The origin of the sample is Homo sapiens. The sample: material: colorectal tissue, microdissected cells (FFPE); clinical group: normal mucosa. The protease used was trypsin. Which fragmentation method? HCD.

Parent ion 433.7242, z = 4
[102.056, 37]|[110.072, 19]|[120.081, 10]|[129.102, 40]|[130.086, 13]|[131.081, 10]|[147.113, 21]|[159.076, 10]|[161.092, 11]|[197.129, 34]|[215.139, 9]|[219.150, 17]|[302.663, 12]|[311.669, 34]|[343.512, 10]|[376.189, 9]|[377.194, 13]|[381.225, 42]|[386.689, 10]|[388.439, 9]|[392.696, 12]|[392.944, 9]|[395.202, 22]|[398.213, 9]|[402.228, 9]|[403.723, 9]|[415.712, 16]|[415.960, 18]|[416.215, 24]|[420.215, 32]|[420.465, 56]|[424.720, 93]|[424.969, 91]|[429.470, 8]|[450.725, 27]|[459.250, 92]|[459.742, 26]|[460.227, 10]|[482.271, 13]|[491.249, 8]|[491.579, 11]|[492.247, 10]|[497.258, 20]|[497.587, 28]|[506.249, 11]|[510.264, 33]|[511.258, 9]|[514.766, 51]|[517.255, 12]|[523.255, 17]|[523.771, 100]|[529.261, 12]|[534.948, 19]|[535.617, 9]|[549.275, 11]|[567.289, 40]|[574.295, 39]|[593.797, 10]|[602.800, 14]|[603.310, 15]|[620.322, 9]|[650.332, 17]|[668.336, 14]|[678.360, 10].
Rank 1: ELREGTENERSRQK
Match confidence: very strong
Modified residues: none
Molecular formula: C68H118N26O27
Theoretical neutral mass: 1730.8660 Da
Precursor mass error: +1.0 ppm
Matched intensity: 44%
Bonds covered: 8 of 13
Species: Homo sapiens
Precursor neutral mass: 1730.868 Da
Order not fixed by the main ion series: R3-E4, E9-Q13
What each peak is:
- y1+, 147.113
- y6++, 402.228
- y7++, 459.250
- y8++, 523.771
- y9++, 574.295
- y10++, 602.800
- y12+++, 497.258
- y13+++, 534.948
- b13+++, 529.261
- y1-H2O+, 129.102
- y1-NH3+, 130.086
- y8-H2O++, 514.766
- y10-H2O++, 593.797
- b3-H2O+, 381.225
- b4-H2O+, 510.264
- b5-H2O+, 567.289
- b6-H2O+, 668.336
- a1+, 102.056
- a2+, 215.139
- precursor-NH3++++, 429.470
- int. GT-CO, 131.081
- int. GT, 159.076